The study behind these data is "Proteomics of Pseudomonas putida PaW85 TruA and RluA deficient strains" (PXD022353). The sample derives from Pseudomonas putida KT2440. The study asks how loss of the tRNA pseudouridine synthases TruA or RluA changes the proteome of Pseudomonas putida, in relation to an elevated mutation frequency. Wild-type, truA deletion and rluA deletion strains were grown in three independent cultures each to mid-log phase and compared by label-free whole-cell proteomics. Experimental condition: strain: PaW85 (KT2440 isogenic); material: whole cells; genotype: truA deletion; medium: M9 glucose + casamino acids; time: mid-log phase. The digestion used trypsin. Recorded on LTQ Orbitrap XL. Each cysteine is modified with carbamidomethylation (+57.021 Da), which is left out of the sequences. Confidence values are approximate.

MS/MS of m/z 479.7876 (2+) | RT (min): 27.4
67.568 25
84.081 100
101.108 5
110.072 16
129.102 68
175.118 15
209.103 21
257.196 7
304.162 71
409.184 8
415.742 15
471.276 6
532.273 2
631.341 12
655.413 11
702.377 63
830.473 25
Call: KKAVIDER
ID confidence: almost certain, 99%
Mods: none
Elemental formula: C41H75N13O13
Explained intensity: 71%
Bonds covered: 6 of 7
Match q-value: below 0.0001
Protein match: Corrinoid adenosyltransferase (cobO, Q88MA2)
Organism: Pseudomonas putida
Precursor neutral mass: 957.561 Da
Order not fixed by the main ion series: I5-D6
Annotated peaks: 84.081 (imm K-NH3); 101.108 (a1); 175.118 (y1); 257.196 (b2); 304.162 (y2); 415.742 (y7 2+); 471.276 (prec-NH3 2+); 532.273 (y4); 631.341 (y5); 655.413 (b6); 702.377 (y6); 830.473 (y7)